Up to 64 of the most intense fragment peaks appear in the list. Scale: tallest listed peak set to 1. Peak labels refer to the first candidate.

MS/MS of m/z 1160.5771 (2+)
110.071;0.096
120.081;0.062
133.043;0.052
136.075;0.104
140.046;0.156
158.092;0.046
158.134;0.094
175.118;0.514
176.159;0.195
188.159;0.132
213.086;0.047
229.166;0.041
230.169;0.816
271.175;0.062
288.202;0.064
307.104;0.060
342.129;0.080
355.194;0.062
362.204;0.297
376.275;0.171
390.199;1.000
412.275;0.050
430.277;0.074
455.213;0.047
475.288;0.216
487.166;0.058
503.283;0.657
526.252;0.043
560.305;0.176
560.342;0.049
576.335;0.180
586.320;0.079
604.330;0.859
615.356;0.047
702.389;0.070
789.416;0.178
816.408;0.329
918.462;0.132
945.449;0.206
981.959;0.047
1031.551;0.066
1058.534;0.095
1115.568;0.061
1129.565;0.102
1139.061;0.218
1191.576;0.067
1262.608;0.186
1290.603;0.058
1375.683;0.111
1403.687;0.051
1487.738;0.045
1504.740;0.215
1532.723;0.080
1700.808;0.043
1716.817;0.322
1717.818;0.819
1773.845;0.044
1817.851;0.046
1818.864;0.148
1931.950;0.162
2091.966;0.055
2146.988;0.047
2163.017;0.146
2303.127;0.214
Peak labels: 175.118 y1 +R, 288.202 y2 +I, 430.277 y4 +AA, 615.356 y6 +AN, 702.389 y7 +S, 789.416 y8 +S, 918.462 y9 +E, 1031.551 y10 +I, 1191.576 y11 +C(cam), 1262.608 y12 +A, 1375.683 y13 +I, 1504.740 y14 +E, 1716.817 y16 +PD, 1817.851 y17 +T, 390.199 b1 +(tmt)-C(cam), 503.283 b2 +L, 604.330 b3 +T, 816.408 b5 +PD, 945.449 b6 +E, 1058.534 b7 +I, 1129.565 b8 +A, 158.092 y1-NH3, 271.175 y2-NH3, 586.320 b3-H2O, 362.204 a1, 475.288 a2, 576.335 a3, 213.086 internal PD, 342.129 internal PDE, 455.213 internal PDEI, 526.252 internal PDEIA, 133.043 imm C(cam), 230.169 tag ion
Interpretation: (tmt)-C(cam)LTPDEIAC(cam)IESSANAAIR
Confidence: near certain, 99%
Modified residues: a TMT 6/10/11-plex tag on the N-terminus, carbamidomethylation on C1 and carbamidomethylation on C9
Calculated monoisotopic mass: 2319.1402 Da
Precursor error: -0.2 ppm
Matched intensity: 66%
Bonds covered: 15 of 18
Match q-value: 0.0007
Species: Nematostella vectensis
Residues the ladder does not order: P4-D5, A14-N15

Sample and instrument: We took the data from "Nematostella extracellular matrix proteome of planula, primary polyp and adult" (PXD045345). The sample was obtained from Nematostella vectensis. The sample: material: decellularized mesoglea (extracellular matrix). Enzyme: trypsin. The peptides were measured on Q Exactive.